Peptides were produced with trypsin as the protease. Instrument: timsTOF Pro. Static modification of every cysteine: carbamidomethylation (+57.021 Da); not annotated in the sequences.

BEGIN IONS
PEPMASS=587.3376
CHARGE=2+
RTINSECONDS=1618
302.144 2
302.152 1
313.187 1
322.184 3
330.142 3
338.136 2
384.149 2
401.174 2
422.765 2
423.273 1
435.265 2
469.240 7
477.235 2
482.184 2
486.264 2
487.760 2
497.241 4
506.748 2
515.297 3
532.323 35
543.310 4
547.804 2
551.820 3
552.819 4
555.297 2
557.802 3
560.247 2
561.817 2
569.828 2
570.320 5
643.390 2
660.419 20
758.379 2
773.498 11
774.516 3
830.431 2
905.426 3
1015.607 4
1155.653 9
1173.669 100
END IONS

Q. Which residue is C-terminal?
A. Arginine [R].

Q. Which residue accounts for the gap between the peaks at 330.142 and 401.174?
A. The residue matching the gap of 71.032 is alanine (A), residue mass 71.037.

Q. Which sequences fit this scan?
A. ASGNALKPIFR, almost certain

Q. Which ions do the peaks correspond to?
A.
a4 302.144
y2 322.184
b4 330.142
b5-NH3 384.149
b5 401.174
y3 435.265
b6-NH3 497.241
y4-NH3 515.297
y4 532.323
y10-NH3++ 543.310
y10++ 551.820
y5-NH3 643.390
y5 660.419
y6 773.498
y9 1015.607
precursor 1173.669

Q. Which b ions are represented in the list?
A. b4 and b5.

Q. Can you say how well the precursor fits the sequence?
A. Using the theoretical m/z of 587.3406, one obtains an error of -5.1 ppm.